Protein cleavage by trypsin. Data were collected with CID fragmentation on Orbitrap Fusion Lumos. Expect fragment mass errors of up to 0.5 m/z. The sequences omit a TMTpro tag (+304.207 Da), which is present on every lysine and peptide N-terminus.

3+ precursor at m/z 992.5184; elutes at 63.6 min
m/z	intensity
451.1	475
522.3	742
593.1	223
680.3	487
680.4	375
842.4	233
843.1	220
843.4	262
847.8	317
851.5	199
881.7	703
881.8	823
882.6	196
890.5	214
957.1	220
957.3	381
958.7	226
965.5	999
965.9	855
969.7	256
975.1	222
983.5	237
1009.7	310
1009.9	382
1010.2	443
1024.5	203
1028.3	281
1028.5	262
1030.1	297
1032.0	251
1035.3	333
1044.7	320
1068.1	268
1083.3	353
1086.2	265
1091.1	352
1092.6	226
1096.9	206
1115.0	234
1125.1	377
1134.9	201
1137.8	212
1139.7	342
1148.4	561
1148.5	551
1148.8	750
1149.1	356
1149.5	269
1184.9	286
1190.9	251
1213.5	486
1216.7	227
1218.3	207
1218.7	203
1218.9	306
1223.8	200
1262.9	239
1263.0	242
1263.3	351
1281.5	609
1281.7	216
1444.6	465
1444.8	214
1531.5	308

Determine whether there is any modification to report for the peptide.
Yes, it is modified: oxidation on M3.

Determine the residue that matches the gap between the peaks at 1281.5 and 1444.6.
Gap: 163.1 | Match: tyrosine (Y) | Residue mass: 163.1

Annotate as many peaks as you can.
451.1 [y1] | 522.3 [y2] | 593.1 [y3] | 680.3 [y4] | 843.4 [y5] | 957.3 [y6] | 1028.3 [y7] | 1213.5 [y9] | 847.8 [y13++] | 1024.5 [b7] | 1281.5 [b10] | 1444.6 [b11] | 881.8 [b14++] | 1010.2 [b17++] | 1148.4 [b19++] | 1263.3 [b22++] | 965.5 [b16-H2O++] | 1218.7 [b21-H2O++]

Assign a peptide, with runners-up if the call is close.
IIM(ox)TSSASGIYGNFGQANYSAAK
ID confidence: almost certain

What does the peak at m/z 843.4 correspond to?
At m/z 843.4: y5, corresponding to the last 5 residues (YSAAK), charge 1+.

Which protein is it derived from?
Peroxisomal multifunctional enzyme type 2 (HSD17B4, P51659), residues 146 to 168.

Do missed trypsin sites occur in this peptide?
No.